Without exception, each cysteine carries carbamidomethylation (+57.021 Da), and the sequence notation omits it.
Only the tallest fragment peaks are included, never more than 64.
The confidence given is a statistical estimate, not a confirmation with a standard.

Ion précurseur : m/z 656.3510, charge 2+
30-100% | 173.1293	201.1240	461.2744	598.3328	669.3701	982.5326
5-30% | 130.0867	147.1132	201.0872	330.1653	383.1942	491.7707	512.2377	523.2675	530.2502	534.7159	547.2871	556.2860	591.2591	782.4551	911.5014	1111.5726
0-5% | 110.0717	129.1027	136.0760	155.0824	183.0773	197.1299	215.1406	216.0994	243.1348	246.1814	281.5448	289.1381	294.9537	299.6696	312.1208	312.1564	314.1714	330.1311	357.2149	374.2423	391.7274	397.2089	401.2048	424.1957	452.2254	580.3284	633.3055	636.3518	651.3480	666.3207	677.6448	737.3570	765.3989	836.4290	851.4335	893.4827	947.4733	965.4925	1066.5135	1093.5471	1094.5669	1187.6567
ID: SLEAEIAHSQVK, probability 0.99
Molecular formula: C56H94N16O20; Monoisotopic mass: 1310.6830 Da; Intensity explained: 86%
Assigned peaks:
* 110.07 = immonium H
* 129.10 = y1-H2O
* 130.09 = y1-NH3
* 147.11 = y1
* 173.13 = a2
* 183.08 = internal-EA-H2O
* 201.09 = internal-EA
* 201.12 = b2
* 215.14 = internal-LE-CO
* 216.10 = internal-SQ
* 243.13 = internal-LE
* 246.18 = y2
* 312.12 = internal-EAE-H2O
* 312.16 = b3-H2O
* 314.17 = internal-LEA
* 330.13 = internal-EAE
* 330.17 = b3
* 357.21 = y3-NH3
* 374.24 = y3
* 383.19 = b4-H2O
* 391.73 = y7++
* 401.20 = b4
* 424.20 = internal-AHSQ
* 452.23 = internal-HSQV
* 461.27 = y4
* 491.77 = y9++
* 512.24 = b5-H2O
* 530.25 = b5
* 547.29 = y10-H2O++
* 556.29 = y10++
* 580.33 = y5-H2O
* 598.33 = y5
* 669.37 = y6
* 782.46 = y7
* 851.43 = b8
* 893.48 = y8-H2O
* 911.50 = y8
* 965.49 = y9-NH3
* 982.53 = y9
* 1066.51 = b10
* 1094.57 = y10-NH3
* 1111.57 = y10

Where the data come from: The analysed material came from Homo sapiens. The fragmentation method was HCD.